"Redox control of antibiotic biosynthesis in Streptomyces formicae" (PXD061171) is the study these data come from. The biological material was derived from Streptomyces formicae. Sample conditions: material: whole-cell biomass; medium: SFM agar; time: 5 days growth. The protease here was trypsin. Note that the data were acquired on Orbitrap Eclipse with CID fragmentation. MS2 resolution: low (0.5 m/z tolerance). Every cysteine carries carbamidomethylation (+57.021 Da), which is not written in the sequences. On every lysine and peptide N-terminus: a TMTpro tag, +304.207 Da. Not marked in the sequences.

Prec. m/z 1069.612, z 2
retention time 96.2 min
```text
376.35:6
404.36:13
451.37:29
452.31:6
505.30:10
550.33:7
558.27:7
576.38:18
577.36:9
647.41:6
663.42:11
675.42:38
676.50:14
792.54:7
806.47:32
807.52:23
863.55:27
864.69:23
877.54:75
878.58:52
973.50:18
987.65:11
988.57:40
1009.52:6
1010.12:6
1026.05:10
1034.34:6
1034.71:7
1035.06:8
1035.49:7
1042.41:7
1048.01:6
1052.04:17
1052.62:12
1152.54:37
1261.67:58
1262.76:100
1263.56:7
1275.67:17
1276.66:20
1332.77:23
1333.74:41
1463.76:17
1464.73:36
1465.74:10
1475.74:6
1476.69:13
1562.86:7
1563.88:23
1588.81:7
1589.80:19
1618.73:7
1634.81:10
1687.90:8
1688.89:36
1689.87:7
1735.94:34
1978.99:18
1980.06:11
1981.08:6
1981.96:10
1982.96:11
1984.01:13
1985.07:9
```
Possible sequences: {"VTAVMAPWDAELVK": "99%"}
Modified residues: only the fixed ones
Explained intensity: 43%
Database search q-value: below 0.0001
From protein: TolB protein (KY5_0227c, A0A291Q171)
Species: Streptomyces formicae
Observed mass: 2137.209 Da
Explained peaks: 376.35 -> a1 | 404.36 -> b1 | 451.37 -> y1 | 452.31 -> y1 M+1 | 505.30 -> b2 | 550.33 -> y2 | 558.27 -> b3-H2O | 576.38 -> b3 | 577.36 -> b3 M+1 | 647.41 -> a4 | 663.42 -> y3 | 675.42 -> b4 | 676.50 -> b4 M+1 | 792.54 -> y4 | 806.47 -> b5 | 863.55 -> y5 | 877.54 -> b6 | 878.58 -> b6 M+1 | 1261.67 -> y8 | 1275.67 -> b9 | 1332.77 -> y9 | 1463.76 -> y10 | 1475.74 -> b11 | 1562.86 -> y11 | 1588.81 -> b12 | 1687.90 -> b13